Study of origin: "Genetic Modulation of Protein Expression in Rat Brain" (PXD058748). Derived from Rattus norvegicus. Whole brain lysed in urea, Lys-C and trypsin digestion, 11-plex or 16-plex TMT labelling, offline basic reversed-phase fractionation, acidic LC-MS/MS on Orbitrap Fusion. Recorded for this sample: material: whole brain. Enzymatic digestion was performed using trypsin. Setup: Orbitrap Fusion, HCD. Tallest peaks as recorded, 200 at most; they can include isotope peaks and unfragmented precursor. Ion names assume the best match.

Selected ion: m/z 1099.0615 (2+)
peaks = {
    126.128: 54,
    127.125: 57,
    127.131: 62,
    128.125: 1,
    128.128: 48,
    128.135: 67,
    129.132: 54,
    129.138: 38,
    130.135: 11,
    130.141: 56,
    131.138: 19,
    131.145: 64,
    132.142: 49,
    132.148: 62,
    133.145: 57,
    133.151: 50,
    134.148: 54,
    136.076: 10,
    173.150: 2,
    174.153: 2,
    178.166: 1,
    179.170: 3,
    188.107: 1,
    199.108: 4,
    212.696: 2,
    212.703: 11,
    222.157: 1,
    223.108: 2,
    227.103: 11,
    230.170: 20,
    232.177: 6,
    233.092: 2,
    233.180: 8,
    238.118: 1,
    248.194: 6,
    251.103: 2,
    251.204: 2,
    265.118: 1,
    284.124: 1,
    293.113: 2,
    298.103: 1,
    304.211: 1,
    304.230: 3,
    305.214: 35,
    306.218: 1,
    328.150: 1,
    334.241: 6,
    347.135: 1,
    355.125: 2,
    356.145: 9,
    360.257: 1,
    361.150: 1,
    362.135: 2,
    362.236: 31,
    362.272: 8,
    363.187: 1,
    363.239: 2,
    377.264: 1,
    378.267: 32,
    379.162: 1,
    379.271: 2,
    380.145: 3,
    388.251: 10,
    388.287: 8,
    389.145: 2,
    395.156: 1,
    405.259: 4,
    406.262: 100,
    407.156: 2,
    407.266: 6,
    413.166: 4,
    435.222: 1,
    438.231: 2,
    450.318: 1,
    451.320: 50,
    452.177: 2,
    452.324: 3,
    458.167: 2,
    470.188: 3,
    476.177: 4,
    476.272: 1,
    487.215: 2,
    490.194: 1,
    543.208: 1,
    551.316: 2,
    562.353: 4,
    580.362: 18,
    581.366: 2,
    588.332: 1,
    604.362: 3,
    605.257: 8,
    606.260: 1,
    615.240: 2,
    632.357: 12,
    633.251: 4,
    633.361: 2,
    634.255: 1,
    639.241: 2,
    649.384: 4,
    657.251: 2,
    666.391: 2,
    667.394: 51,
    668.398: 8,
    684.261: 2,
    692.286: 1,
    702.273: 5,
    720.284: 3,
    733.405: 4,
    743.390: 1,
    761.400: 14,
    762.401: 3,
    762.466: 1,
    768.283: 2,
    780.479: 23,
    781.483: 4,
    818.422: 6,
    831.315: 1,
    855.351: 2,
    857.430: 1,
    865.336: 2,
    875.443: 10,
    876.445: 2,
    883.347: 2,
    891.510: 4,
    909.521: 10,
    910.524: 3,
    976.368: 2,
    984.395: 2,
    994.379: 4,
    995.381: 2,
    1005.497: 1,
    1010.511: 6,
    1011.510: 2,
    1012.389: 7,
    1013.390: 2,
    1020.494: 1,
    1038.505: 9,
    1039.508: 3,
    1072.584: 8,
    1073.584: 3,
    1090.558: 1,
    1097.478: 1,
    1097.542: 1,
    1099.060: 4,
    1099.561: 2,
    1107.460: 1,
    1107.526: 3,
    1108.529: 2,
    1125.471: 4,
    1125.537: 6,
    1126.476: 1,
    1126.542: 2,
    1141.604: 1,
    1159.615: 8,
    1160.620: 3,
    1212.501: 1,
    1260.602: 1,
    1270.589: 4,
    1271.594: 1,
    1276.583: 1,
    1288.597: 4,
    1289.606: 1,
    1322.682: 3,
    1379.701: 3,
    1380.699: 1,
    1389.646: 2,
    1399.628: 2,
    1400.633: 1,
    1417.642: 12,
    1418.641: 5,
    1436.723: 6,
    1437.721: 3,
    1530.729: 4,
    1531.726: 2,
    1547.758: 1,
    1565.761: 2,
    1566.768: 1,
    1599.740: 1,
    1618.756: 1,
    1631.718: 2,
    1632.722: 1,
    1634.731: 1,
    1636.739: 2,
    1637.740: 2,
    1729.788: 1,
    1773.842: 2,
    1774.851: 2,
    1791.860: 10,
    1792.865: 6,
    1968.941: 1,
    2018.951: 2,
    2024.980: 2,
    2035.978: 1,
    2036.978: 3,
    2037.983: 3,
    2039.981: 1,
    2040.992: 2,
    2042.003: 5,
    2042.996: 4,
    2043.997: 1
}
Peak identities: 126.128 reporter, 127.125 reporter, 127.131 reporter, 128.125 reporter, 128.128 reporter, 128.135 reporter, 129.132 reporter, 129.138 reporter, 130.135 reporter, 130.141 reporter, 131.138 reporter, 131.145 reporter, 132.142 reporter, 132.148 reporter, 133.145 reporter, 133.151 reporter, 134.148 reporter, 136.076 imm Y, 199.108 internal PE-CO, 223.108 internal YS-CO, 227.103 internal PE, 233.092 internal YS-H2O, 251.103 internal YS, 265.118 internal YE-CO, 293.113 internal YE, 305.214 cleaved tag, 306.218 cleaved tag 13C, 356.145 internal PEE, 362.135 internal SYE-H2O, 378.267 a1, 379.271 a1 13C, 380.145 internal SYE, 406.262 b1, 407.156 internal EGGY, 407.266 b1 13C, 413.166 internal PEEG, 451.320 y1, 452.324 y1 13C, 470.188 internal PEEGG, 543.208 internal YSYE, 562.353 y2-H2O, 580.362 y2, 581.366 y2 13C, 604.362 a3, 632.357 b3, 633.251 internal PEEGGY, 633.361 b3 13C, 634.255 internal PEEGGY 13C, 649.384 y3-H2O, 667.394 y3, 668.398 y3 13C, 733.405 a4, 743.390 b4-H2O, 761.400 b4, 762.401 b4 13C, 762.466 y4-H2O, 780.479 y4, 781.483 y4 13C, 818.422 b5, 857.430 b6-H2O, 875.443 b6, 876.445 b6 13C, 891.510 y5-H2O, 909.521 y5, 910.524 y5 13C, 1010.511 a7, 1011.510 a7 13C, 1020.494 b7-H2O, 1038.505 b7, 1039.508 b7 13C, 1072.584 y6, 1073.584 y6 13C, 1097.542 a8, 1099.060 prec++, 1099.561 prec++ 13C, 1107.526 b8-H2O, 1108.529 b8-H2O 13C, 1125.537 b8, 1126.542 b8 13C, 1141.604 y7-H2O, 1159.615 y7, 1160.620 y7 13C, 1260.602 a9, 1270.589 b9-H2O, 1271.594 b9-H2O 13C, 1288.597 b9, 1289.606 b9 13C, 1322.682 y8, 1379.701 y9, 1380.699 y9 13C, 1389.646 a10, 1399.628 b10-H2O, 1400.633 b10-H2O 13C, 1417.642 b10, 1418.641 b10 13C, 1436.723 y10, 1437.721 y10 13C, 1530.729 b11, 1531.726 b11 13C, 1547.758 y11-H2O, 1565.761 y11, 1566.768 y11 13C, 1599.740 b12-H2O, 1773.842 y13-H2O, 1774.851 y13-H2O 13C, 1791.860 y13, 1792.865 y13 13C
Likeliest peptide: (tmtpro)-TPEEGGYSYEISEK(tmtpro) - near certain, 99%
Modifications: a TMTpro tag on the N-terminus and a TMTpro tag on K14; Elemental formula: C85[13C]14H151N17[15N]4O34; Theoretical neutral mass: 2196.1083 Da; Bond coverage: 12 of 13; Source protein: Microtubule-associated protein 1B (Map1b, P15205); Location: 1942-1955; Order not shown by the fragments: P2-E3